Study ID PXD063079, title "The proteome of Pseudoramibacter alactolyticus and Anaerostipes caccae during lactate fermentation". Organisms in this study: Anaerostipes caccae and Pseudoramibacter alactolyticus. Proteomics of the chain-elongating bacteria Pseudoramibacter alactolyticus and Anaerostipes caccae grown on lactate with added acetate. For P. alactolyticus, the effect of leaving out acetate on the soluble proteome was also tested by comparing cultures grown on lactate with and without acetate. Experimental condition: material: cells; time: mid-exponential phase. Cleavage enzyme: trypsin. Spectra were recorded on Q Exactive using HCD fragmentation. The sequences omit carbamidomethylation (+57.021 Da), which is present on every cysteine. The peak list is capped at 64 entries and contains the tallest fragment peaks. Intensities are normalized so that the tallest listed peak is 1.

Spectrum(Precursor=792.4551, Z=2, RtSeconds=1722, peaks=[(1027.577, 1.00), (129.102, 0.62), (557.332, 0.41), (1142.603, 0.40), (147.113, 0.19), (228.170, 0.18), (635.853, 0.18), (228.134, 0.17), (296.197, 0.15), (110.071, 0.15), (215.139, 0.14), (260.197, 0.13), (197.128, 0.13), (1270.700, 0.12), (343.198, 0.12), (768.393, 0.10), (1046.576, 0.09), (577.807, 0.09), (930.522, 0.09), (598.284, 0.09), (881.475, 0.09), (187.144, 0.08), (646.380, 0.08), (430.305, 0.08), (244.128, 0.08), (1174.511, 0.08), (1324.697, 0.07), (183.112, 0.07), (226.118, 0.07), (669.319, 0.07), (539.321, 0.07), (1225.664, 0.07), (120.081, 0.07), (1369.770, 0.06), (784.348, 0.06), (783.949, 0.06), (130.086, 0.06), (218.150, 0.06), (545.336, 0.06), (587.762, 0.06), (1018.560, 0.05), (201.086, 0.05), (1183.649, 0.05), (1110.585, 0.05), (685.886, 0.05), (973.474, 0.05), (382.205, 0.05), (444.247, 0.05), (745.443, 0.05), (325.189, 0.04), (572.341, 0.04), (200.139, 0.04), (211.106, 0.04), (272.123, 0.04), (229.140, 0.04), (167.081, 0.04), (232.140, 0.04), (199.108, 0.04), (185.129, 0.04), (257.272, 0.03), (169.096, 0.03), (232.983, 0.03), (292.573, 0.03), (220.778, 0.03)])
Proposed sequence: ITVKDPGQVTDAVLK
Match probability: 0.99
Formula: C70H122N18O23; Calculated mass: 1582.8930 Da; Share of listed intensity explained: 75%; Bonds covered: 12 of 14; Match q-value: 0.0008; Neutral mass: 1582.896 Da
Peak identities:
mz,ion
147.113,y1 +K
260.197,y2 +L
430.305,y4 +AV
545.336,y5 +D
646.380,y6 +T
745.443,y7 +V
930.522,y9 +GQ
1027.577,y10 +P
1142.603,y11 +D
1270.700,y12 +K
635.853,y12(2+)
1369.770,y13 +V
215.139,b2 +IT
557.332,b5 +VKD
577.807,b11(2+)
1225.664,b12 +A
1324.697,b13 +V
129.102,y1-18
130.086,y1-17
197.128,b2-18
296.197,b3-18
539.321,b5-18
187.144,a2
783.949,p-17(2+)
200.139,internal QV-28
228.134,internal QV
228.170,internal VK
244.128,internal KD
343.198,internal VKD
382.205,internal PGQV
444.247,internal TVKD
598.284,internal PGQVTD
229.140,internal QV iso1